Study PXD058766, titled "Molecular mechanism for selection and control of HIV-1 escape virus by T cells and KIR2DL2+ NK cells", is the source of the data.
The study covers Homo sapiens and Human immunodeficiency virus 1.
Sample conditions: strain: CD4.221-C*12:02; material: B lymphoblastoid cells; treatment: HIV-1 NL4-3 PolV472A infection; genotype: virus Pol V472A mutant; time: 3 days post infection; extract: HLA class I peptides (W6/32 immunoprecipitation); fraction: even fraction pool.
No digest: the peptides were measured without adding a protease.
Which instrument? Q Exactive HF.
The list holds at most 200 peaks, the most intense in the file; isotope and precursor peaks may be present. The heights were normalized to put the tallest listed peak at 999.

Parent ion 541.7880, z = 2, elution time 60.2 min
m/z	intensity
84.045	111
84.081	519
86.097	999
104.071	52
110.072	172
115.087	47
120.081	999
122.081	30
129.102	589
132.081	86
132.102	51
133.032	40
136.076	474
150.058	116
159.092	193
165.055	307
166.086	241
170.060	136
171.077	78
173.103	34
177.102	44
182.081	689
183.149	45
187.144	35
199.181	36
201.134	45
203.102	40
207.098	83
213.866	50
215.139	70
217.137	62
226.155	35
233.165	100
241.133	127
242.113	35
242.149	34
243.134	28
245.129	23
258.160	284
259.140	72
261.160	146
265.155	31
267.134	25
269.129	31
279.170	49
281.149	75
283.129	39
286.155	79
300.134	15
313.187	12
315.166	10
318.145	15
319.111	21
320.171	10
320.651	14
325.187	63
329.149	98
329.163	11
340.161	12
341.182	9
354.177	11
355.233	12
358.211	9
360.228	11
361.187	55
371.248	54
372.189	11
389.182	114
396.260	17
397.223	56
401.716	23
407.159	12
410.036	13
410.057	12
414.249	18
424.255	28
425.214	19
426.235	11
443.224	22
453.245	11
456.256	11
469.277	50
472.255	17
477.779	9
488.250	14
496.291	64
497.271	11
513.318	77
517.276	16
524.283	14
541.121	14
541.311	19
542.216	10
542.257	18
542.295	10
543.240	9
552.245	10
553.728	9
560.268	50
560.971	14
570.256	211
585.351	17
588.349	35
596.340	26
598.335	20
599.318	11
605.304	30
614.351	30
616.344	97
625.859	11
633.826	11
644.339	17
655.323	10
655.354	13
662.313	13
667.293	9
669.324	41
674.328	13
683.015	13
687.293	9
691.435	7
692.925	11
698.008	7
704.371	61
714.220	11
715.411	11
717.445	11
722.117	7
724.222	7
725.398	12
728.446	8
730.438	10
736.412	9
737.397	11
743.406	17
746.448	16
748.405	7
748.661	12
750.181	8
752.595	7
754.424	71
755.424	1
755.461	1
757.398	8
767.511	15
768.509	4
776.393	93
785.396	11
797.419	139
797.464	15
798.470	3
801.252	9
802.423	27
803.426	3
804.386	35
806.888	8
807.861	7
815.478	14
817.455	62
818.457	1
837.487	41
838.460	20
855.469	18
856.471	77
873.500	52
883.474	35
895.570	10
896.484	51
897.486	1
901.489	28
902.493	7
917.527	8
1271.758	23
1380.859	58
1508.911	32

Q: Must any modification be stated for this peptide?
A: No modification to report.

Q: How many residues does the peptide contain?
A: 9 residues in total.

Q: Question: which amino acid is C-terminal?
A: Tyrosine, symbol Y.

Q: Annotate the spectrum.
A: 182.081 is y1 | 329.149 is y2 | 570.256 is y5 | 669.324 is y6 | 797.419 is y7 | 896.484 is y8 | 286.155 is b2 | 414.249 is b3 | 513.318 is b4 | 754.424 is b7 | 901.489 is b8 | 552.245 is y5-H2O | 397.223 is b3-NH3 | 496.291 is b4-NH3 | 736.412 is b7-H2O | 737.397 is b7-NH3 | 883.474 is b8-H2O | 258.160 is a2 | 873.500 is a8 | 242.113 is internal PSG | 341.182 is internal VPSG | 389.182 is internal PSGF | 84.081 is Imm-K-NH3 | 120.081 is Imm-F | 136.076 is Imm-Y | 159.092 is Imm-W | 755.424 is b7 iso1 | 897.486 is y8 iso1 | 902.493 is b8 iso1

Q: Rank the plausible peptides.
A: WVKVPSGFY (very high)

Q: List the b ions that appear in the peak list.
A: b2, b3, b4, b7 and b8.

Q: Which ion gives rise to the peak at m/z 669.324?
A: Peak m/z 669.324 -> y6: the last 6 residues (VPSGFY), charge 1+.

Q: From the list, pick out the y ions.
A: y1, y2, y5, y6, y7 and y8.

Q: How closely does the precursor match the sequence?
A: The calculated value is m/z 541.7871, and the resulting error is +1.6 ppm.